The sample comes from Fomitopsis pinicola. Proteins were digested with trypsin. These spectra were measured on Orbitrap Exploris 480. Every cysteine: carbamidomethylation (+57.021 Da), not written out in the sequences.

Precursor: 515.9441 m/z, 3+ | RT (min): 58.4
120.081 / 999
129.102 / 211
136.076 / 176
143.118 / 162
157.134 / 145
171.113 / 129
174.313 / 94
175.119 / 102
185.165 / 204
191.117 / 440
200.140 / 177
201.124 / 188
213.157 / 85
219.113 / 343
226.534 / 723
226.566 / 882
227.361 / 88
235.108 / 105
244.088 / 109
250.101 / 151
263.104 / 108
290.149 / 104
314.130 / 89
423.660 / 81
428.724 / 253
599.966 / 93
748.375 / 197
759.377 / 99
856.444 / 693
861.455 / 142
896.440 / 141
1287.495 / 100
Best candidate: AFALSSLPYANHVR 90%
PTMs: none
Formula: C71H108N20O19
Calculated monoisotopic mass: 1544.8100 Da
Error: +0.3 ppm
Matched intensity: 46%
Cleavages seen: 5 of 13
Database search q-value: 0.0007
Precursor neutral mass: 1544.810 Da
Peaks accounted for: y1 +R 175.119; y6 759.377; y7 +P 856.444; y7 2+ 428.724; b2 +AF 219.113; b3 +A 290.149; a2 191.117; int(LS) 201.124; int(YA) 235.108; imm(F) 120.081; imm(Y) 136.076